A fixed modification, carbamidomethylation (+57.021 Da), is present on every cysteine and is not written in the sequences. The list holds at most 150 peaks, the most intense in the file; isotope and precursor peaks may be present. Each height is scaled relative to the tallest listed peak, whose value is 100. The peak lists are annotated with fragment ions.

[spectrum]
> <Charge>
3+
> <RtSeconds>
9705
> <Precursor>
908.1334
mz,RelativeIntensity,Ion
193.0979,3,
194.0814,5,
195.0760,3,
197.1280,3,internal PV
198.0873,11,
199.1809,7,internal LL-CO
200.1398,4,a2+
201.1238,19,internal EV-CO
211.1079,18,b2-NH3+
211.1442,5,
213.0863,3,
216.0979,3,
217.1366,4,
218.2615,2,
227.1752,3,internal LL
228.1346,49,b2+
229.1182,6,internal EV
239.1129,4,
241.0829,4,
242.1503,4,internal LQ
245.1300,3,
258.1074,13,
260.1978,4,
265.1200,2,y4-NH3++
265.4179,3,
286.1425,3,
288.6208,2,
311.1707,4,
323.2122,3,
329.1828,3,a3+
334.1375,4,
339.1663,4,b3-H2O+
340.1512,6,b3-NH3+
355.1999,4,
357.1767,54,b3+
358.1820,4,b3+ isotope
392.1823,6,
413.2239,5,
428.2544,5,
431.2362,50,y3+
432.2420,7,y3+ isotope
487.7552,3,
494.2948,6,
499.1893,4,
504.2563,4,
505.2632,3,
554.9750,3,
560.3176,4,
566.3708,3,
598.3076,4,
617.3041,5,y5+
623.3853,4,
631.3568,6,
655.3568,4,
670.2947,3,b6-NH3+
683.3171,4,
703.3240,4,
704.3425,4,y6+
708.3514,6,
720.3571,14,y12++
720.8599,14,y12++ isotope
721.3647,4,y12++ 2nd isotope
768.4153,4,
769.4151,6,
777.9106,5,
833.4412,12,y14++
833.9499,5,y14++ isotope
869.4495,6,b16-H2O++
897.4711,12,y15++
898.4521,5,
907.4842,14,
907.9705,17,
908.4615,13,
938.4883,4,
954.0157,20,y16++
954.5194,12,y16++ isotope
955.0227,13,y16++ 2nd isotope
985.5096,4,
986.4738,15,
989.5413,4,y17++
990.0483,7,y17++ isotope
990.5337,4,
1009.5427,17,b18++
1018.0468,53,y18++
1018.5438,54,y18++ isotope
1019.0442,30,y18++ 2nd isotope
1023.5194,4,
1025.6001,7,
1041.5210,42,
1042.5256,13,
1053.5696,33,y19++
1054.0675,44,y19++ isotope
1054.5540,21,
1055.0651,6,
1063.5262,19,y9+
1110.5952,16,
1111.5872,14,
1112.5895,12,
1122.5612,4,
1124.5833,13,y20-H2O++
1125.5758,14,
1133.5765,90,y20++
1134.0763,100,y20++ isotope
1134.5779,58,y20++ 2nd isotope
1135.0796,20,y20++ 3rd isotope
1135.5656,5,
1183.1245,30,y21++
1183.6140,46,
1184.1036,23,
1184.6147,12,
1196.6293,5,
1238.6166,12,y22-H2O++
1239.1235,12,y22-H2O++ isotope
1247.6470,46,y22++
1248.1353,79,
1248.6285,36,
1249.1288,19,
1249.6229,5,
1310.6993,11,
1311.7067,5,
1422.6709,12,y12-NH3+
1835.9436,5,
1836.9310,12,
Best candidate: VQEVCAGALQLLGYRPVYSADQQR via the M+1 peak (probable, 90%)
Mods: only the fixed ones
Share of listed intensity explained: 60%
Bond coverage: 14 of 23
Protein match: Carbohydrate sulfotransferase 5 (CHST5, Q9GZS9)
Location: 367-390

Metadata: The sample was obtained from Homo sapiens. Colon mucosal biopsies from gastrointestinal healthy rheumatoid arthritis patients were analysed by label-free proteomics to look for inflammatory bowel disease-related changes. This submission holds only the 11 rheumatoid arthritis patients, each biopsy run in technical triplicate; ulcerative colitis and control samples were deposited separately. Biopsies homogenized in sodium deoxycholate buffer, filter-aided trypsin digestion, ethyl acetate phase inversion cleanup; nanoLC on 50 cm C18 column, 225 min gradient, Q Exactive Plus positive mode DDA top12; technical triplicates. Experimental condition: material: colon mucosa biopsy; clinical group: rheumatoid arthritis, gastrointestinal healthy; method: label-free LC-MS/MS, Q Exactive Plus, positive DDA. Proteins were cut into peptides with trypsin. Fragment ions were generated by HCD.